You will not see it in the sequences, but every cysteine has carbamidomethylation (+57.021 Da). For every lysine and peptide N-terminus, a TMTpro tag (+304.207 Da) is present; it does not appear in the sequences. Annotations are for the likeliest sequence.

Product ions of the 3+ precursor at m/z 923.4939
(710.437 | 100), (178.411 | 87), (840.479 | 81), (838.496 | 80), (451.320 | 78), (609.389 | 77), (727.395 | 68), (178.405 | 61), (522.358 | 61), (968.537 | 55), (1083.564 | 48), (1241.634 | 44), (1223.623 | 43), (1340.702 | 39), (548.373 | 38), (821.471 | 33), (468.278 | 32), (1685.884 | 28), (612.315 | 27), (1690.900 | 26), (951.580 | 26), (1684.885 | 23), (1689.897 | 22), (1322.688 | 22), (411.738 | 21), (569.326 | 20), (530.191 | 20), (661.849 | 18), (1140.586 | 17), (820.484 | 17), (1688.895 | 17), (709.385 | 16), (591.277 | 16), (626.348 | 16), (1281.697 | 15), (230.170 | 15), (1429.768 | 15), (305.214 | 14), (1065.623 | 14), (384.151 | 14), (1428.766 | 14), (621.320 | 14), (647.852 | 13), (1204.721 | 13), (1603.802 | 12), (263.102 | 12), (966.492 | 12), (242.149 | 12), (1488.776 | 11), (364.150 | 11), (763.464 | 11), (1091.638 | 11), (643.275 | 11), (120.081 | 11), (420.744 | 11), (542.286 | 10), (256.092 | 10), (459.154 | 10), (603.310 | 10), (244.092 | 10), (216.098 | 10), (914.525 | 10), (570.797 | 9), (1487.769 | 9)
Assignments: 451.320 = y1, 522.358 = y2, 609.389 = y3, 710.437 = y4, 838.496 = y5, 951.580 = y6, 1065.623 = y7, 1281.697 = y9, 1428.766 = y10, 468.278 = b1, 569.326 = b2, 626.348 = b3, 727.395 = b4, 840.479 = b5, 968.537 = b6, 1083.564 = b7, 1140.586 = b8, 1241.634 = b9, 1340.702 = b10, 1487.769 = b11, 820.484 = y5-H2O, 821.471 = y5-NH3, 709.385 = b4-H2O, 1223.623 = b9-H2O, 1322.688 = b10-H2O, 216.098 = int(TN), 242.149 = int(LQ), 244.092 = int(QD), 263.102 = int(FD), 364.150 = int(FDT), 120.081 = imm. F, 305.214 = cleaved tag, 1429.768 = y10 13C, 1488.776 = b11 13C
Call: YTGTLQDGTVFDTNIQTSAK [confident]
Mods: only the fixed ones | Chemical formula: C109[13C]14H196N26[15N]4O41 | Theoretical neutral mass: 2767.4525 Da | Share of listed intensity explained: 65% | Protein's organism: Homo sapiens | Precursor neutral mass: 2767.460 Da | Peptide ends: one end was not made by the enzyme | Stretches of unproven order: D12-T13

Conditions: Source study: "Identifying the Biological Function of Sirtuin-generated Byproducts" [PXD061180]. This one is from Homo sapiens. Conditions of this sample: strain: HCT116; material: cell lysate; extract: soluble fraction after 48-58 °C heat gradient; multiplexed treatments: water control, O-acetyl-ADP-ribose, ADP-ribose, nicotinamide, NAD, AMP (1 mM each). Digestion was done with trypsin. Peptides were fragmented with HCD and the spectra were recorded on Orbitrap Fusion Lumos.